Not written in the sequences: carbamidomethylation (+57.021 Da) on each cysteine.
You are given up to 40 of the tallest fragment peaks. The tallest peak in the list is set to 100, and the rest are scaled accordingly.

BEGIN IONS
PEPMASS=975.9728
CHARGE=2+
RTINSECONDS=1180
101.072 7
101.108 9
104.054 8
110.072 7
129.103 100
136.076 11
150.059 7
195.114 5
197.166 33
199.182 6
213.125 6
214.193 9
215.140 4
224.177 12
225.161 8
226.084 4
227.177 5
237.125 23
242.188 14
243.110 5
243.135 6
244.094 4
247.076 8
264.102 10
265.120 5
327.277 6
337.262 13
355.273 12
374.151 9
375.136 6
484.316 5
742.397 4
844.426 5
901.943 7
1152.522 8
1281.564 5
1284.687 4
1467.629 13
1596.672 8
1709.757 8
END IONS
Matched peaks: y1 = 150.059, y2 = 264.102, y10 = 1152.522, y11 = 1281.564, y13 = 1467.629, y14 = 1596.672, y15 = 1709.757, b2 = 242.188, b3 = 355.273, b4 = 484.316, b11 = 1284.687, b15++ = 844.426, y2-NH3 = 247.076, y3-H2O = 374.151, y3-NH3 = 375.136, b2-H2O = 224.177, b2-NH3 = 225.161, b3-H2O = 337.262, a1 = 101.108, a2 = 214.193, a3 = 327.277, internal-LL-CO = 199.182, internal-LE-CO = 215.140, internal-LL = 227.177, internal-QN = 243.110, internal-LE = 243.135, imm. Q = 101.072, imm. M = 104.054
Plausible peptides:
1. KLLEGEESRLESGMQNM | 99%
Calculated mass: 1949.9187 Da | Cleavages seen: 8 of 16 | From protein: Keratin, type II cytoskeletal 8 (KRT8, P05787) | Organism: Homo sapiens | Neutral mass: 1949.931 Da

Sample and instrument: Sample source (organism): Homo sapiens. Experimental condition: clinical group: histologically normal; time: fetal; material: ovary; extract: basic reversed-phase peptide fractionation; method: basic reversed-phase fractionation, LTQ Orbitrap Velos; fraction: 13. Fragmented by HCD.